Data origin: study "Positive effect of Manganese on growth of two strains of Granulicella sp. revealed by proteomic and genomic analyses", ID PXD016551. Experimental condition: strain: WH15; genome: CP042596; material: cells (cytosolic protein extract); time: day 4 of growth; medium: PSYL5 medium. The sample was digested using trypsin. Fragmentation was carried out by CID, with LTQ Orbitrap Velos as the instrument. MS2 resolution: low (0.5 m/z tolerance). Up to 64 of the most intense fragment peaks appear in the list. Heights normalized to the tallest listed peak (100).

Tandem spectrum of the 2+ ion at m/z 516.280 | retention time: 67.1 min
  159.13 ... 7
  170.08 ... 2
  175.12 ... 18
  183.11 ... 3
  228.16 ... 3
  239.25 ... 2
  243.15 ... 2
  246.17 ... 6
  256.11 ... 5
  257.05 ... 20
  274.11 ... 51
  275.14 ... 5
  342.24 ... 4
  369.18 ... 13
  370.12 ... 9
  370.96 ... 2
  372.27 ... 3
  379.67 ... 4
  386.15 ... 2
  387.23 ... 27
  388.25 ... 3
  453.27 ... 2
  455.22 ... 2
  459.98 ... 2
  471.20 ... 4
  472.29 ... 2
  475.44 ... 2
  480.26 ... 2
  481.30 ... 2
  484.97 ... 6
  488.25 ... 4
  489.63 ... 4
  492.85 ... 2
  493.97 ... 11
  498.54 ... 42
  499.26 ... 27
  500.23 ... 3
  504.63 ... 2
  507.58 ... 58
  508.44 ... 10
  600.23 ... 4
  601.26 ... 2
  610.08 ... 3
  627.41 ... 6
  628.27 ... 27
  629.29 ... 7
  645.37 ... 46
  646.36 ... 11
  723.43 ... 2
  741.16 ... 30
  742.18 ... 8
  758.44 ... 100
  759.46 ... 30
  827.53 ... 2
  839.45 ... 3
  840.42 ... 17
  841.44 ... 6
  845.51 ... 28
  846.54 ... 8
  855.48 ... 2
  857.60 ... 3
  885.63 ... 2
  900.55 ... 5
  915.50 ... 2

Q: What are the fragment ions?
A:
y1	175.12
y5	645.37
y6	758.44
y7	845.51
y4-17	499.26
y7-18	827.53
b3-18	369.18
b7-18	839.45
b7-17	840.42
a2	246.17
a4	488.25
b2 or y2	274.11
b3 or y3	387.23
y5-17 or b5-17	628.27
precursor-18(2+)	507.58
y4-17 M+1	500.23
y5 M+1	646.36
y6 M+1	759.46
b7-17 M+1	841.44
y7 M+1	846.54

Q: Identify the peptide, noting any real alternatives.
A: WSLEEIVR (0.99)

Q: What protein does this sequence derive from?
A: Small ribosomal subunit protein uS17 (rpsQ, A0A7W8E292, Granulicella aggregans), residues 91 to 98; number of other genes with the same peptide: 1.

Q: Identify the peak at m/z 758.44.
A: Assignment for m/z 758.44: y6, i.e. the last 6 residues (LEEIVR), charge 1+.

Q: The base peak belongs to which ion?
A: The peak at m/z 758.44 belongs to y6, i.e. the last 6 residues (LEEIVR), charge 1+.